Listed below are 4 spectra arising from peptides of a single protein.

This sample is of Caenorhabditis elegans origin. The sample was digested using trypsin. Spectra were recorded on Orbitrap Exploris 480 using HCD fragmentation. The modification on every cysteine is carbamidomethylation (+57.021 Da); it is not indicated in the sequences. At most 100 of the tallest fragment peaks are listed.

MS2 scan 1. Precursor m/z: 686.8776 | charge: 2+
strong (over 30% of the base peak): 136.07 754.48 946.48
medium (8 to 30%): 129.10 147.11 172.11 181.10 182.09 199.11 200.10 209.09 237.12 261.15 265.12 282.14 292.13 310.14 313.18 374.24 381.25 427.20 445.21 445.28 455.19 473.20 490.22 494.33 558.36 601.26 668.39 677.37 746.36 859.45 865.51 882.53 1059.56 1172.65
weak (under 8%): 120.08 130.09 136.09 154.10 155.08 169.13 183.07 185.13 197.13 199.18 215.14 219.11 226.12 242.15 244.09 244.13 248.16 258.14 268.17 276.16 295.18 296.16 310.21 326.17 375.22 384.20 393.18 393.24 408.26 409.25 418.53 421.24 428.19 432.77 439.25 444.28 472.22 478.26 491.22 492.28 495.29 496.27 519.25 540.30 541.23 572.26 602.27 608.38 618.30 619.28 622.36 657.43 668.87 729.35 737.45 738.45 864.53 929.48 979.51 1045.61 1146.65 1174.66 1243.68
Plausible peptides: {"EPTYQPVIAINK": "99%"}
Fragment ions: {"y1-H2O": 129.10, "y1-NH3": 130.09, "Imm-Y": 136.07, "y1": 147.11, "a2": 199.11, "b2-H2O": 209.09, "y2-NH3": 244.13, "y2": 261.15, "b3-H2O": 310.14, "internal PVI": 310.21, "y3": 374.24, "internal PVIA": 381.25, "internal TYQ": 393.18, "y4": 445.28, "b4-H2O": 473.20, "b4": 491.22, "internal PVIAI": 494.33, "y5": 558.36, "b5-H2O": 601.26, "internal PVIAIN": 608.38, "b5": 619.28, "y11^2": 622.36, "y6": 657.43, "y7-NH3": 737.45, "y7": 754.48, "y8-NH3": 865.51, "y8": 882.53, "y9": 1045.61, "y10": 1146.65, "y11": 1243.68}

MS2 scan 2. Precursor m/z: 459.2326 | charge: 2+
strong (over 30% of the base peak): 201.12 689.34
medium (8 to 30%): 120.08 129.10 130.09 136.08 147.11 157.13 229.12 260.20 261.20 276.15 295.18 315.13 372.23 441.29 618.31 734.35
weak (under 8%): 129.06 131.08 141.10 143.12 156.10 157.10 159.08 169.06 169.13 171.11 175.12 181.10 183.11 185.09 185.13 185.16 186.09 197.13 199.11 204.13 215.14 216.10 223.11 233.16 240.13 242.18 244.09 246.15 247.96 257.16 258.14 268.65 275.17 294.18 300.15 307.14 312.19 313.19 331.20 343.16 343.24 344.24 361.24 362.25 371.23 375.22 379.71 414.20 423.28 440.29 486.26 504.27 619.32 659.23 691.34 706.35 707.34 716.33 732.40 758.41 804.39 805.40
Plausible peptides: {"DLANEVEK": "99%"}
Fragment ions: {"y1-H2O": 129.10, "y1-NH3": 130.09, "y1": 147.11, "internal LA-CO": 157.13, "internal LA": 185.13, "internal AN": 186.09, "a2": 201.12, "internal NE-CO": 216.10, "b2": 229.12, "internal NE": 244.09, "y2-H2O": 258.14, "y2": 276.15, "b3": 300.15, "internal ANE": 315.13, "internal NEV": 343.16, "y3": 375.22, "b4": 414.20, "y4": 504.27, "y5": 618.31, "y6": 689.34}

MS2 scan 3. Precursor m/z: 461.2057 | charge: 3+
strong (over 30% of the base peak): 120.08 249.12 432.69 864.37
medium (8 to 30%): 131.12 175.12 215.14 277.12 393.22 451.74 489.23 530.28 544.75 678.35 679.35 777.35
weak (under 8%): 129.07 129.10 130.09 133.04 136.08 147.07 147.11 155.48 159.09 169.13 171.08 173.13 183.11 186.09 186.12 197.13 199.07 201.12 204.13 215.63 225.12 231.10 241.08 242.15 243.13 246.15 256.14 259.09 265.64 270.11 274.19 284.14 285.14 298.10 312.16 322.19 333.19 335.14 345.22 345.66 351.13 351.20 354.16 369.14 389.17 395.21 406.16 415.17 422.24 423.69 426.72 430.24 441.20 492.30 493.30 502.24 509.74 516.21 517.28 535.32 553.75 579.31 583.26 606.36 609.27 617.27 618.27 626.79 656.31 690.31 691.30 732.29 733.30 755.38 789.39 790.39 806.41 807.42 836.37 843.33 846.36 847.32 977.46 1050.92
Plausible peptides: {"ESFRDDDSPWK": "99%"}
Fragment ions: {"Imm-F": 120.08, "y1-H2O": 129.10, "y1-NH3": 130.09, "y1": 147.11, "Imm-W": 159.09, "b2-H2O": 199.07, "y3^2": 215.63, "y2": 333.19, "y3": 430.24, "b4-H2O": 502.24, "y8^2": 509.74, "b9-H2O^2": 516.21, "y4": 517.28, "y9^2": 583.26, "b5-H2O": 617.27, "y10-NH3^2": 618.27, "y10^2": 626.79, "precursor^2": 691.30, "b6-H2O": 732.29, "b7-H2O": 847.32}

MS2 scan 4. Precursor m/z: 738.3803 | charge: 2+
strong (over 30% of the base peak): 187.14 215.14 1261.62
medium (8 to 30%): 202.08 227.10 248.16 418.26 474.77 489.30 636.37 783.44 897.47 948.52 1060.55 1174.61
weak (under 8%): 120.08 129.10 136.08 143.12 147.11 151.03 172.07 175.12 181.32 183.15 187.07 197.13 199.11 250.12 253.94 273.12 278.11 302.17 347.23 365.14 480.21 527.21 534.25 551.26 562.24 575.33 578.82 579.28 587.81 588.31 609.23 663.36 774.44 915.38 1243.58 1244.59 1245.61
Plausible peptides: {"TLSNYNFFAAVTK": "99%"}
Fragment ions: {"Imm-F": 120.08, "y1-H2O": 129.10, "Imm-Y": 136.08, "y1": 147.11, "a2": 187.14, "b2-H2O": 197.13, "internal SN": 202.08, "b2": 215.14, "y2": 248.16, "internal NY-CO": 250.12, "internal NY": 278.11, "b3": 302.17, "y3": 347.23, "internal SNY": 365.14, "y4": 418.26, "y5": 489.30, "b5-NH3": 562.24, "b5": 579.28, "y6": 636.37, "y7": 783.44, "y8": 897.47, "y9": 1060.55, "y11-NH3": 1244.59, "y11": 1261.62}

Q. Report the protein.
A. AP-1 complex subunit gamma (apg-1, Q8WQB3).

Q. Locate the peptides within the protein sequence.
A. ESFRDDDSPWK (58-68), DLANEVEK (159-166), EPTYQPVIAINK (713-724), TLSNYNFFAAVTK (755-767).

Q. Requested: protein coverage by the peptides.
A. 44 of 829 residues; coverage 5%.